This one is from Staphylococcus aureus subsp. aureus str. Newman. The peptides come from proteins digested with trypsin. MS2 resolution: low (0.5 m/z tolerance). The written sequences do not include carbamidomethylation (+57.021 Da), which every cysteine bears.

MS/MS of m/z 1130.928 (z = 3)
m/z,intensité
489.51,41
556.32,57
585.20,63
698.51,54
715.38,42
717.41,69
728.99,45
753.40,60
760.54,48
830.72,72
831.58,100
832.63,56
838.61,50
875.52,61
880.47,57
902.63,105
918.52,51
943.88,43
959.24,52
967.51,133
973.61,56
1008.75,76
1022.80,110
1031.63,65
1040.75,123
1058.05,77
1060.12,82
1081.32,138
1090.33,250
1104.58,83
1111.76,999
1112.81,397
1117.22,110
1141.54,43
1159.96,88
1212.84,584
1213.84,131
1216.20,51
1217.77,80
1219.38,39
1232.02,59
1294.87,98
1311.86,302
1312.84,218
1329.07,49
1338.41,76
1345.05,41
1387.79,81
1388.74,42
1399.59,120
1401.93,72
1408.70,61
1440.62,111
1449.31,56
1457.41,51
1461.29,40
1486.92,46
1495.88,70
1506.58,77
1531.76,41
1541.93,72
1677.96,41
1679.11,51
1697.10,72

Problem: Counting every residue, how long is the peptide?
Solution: The peptide has 31 residues.

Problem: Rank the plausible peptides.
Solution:
  EYAIVNLDQLNKFEDGTEVTPALLVESGVVK (99%)

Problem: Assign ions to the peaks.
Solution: 489.51 is y5; 717.41 is y7; 830.72 is y8; 918.52 is b8; 1031.63 is b18-H2O++; 1040.75 is b18++; 1081.32 is b19-H2O++; 1090.33 is b19++; 1111.76 is y11; 1112.81 is y11 M+1; 1212.84 is y12; 1213.84 is y12 M+1; 1294.87 is y24++ or y13-NH3; 1311.86 is y13; 1312.84 is y13 M+1; 1399.59 is y26-H2O++; 1401.93 is b12; 1531.76 is b13-NH3; 1541.93 is y15; 1677.96 is b14; 1679.11 is b14 M+1

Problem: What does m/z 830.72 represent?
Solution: Peak at m/z 830.72, assigned y8: the last 8 residues (LVESGVVK), charge 1+.

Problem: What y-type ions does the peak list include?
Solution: y5, y7, y8, y11, y12, y13 and y15.

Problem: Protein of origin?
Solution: Large ribosomal subunit protein uL15 (rplO, A6QJ73), residues 73 to 103.

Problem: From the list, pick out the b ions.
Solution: b8, b12, b14, b18 and b19.